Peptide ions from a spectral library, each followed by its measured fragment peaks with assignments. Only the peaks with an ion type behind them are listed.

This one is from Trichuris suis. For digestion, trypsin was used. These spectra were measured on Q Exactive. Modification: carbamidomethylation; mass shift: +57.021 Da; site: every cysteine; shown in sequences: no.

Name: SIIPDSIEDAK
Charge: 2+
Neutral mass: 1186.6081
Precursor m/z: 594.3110
mass/charge INTENSITY assignment
86.097 100 immonium L/I
173.129 69 a2
201.123 64 b2
874.415 46 y8
129.102 23 y1-18
84.081 22 immonium K-17
437.711 17 y8^2
218.150 16 y2
662.337 15 y6
147.113 15 y1
657.272 12 PDSIED internal
777.363 11 y7
130.087 9 y1-17
300.119 9 PDS internal
213.087 9 PD internal
462.220 8 y4
84.045 7 immonium E-18
333.177 6 y3
542.246 6 PDSIE internal
185.092 5 PD-28 internal
575.306 4 y5
413.204 4 IPDS internal
987.502 4 y9
88.040 3 immonium D
856.408 3 y8-18
444.210 3 y4-18
282.109 3 PDS-18 internal
314.207 3 b3
102.056 3 immonium E
200.140 3 y2-18
$$$$
Probability: 99%

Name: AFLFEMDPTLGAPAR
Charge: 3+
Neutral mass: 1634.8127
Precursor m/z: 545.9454
mass/charge INTENSITY assignment
471.268 100 y5
120.081 86 immonium F
191.118 55 a2
219.113 46 b2
584.352 37 y6
782.450 28 y8
175.119 23 y1
343.208 23 y3
277.119 22 FE internal
233.165 22 FL-28 internal
326.182 20 y3-17
390.199 17 LFE internal
332.197 17 b3
764.445 15 y8-18
249.123 15 FE-28 internal
261.161 13 FL internal
414.245 11 y4
685.402 11 y7
171.113 10 LG internal
181.097 9 PT-18 internal
523.185 8 FEMD internal
199.108 7 PT internal
169.097 5 AP internal
158.092 4 y1-17
172.108 4 y3^2
226.119 3 GAP internal
1028.515 3 y10
$$$$
Probability: 99%

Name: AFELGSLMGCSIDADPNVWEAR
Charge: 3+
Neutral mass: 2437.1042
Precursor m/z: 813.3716
mass/charge INTENSITY assignment
871.442 100 y7
1172.534 24 y10
561.277 21 y4
191.118 21 a2
219.113 18 b2
246.156 15 y2
175.119 15 y1
986.473 13 y8
212.104 12 PN internal
1057.507 11 y9
348.155 10 b3
774.395 10 y6
660.351 9 y5
173.129 7 SL-28 internal
375.199 7 y3
587.282 7 b6-18
700.363 6 b7-18
436.222 6 y7^2
277.118 6 FE internal
201.123 6 SL internal
311.172 5 PNV internal
1285.630 5 y11
718.375 4 b7
854.408 4 y7-17
240.134 4 LGS-18 internal
1372.645 4 y12
215.138 3 EL-28 internal
415.198 3 VWE internal
187.072 3 DA internal
757.372 3 y6-17
390.202 3 FEL internal
258.145 3 LGS internal
171.114 3 LG internal
243.135 3 EL internal
218.059 3 GC internal
$$$$
Probability: 99%